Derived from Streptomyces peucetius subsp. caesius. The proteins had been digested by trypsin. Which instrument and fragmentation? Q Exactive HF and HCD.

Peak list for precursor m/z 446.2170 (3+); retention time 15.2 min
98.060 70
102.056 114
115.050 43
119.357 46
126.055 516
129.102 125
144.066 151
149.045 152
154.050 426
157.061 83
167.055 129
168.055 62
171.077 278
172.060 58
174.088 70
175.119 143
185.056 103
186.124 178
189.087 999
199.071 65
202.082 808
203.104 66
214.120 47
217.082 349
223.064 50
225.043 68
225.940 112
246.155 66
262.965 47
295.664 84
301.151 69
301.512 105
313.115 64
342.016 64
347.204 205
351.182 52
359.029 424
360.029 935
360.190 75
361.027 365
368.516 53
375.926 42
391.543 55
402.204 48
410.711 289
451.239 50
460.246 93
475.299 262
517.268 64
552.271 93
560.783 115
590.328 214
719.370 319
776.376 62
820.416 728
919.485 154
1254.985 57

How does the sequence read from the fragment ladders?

Precursor m/z 446.2170, charge 3+, neutral mass 1335.629 Da.

With water plus a proton (19.018) as the starting point, the y ladder from the C-terminus reads:
y1 175.119: +156.101 = R
y2 246.155: +71.036 = A
y3 347.204: +101.049 = T
y4 475.299: +128.095 = K
y5 590.328: +115.029 = D
y6 719.370: +129.042 = E
y7 820.416: +101.046 = T
y8 919.485: +99.069 = V
Step from the final y ion to the whole peptide (MH+): 417.15 = an unassigned stretch

Putting the steps together: [417.15 Da]VTEDKTAR. This is not a full sequence.

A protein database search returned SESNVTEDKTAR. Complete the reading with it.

417.15: SESN, 417.150 by calculation
Total: 1335.627 Da calculated, 1335.629 Da from the precursor.

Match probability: 0.99
Peak identities:
mz,ion
175.119,y1
246.155,y2
347.204,y3
475.299,y4
590.328,y5
295.664,y5^2+
719.370,y6
360.190,y6^2+
820.416,y7
410.711,y7^2+
919.485,y8
460.246,y8^2+
517.268,y9^2+
560.783,y10^2+
217.082,b2
351.182,y6-H2O^2+
402.204,y7-NH3^2+
451.239,y8-H2O^2+
552.271,y10-NH3^2+
199.071,b2-H2O
189.087,a2
174.088,SN-CO internal
186.124,NV-CO internal
202.082,SN internal
214.120,NV internal
301.151,SNV internal
102.056,imm. E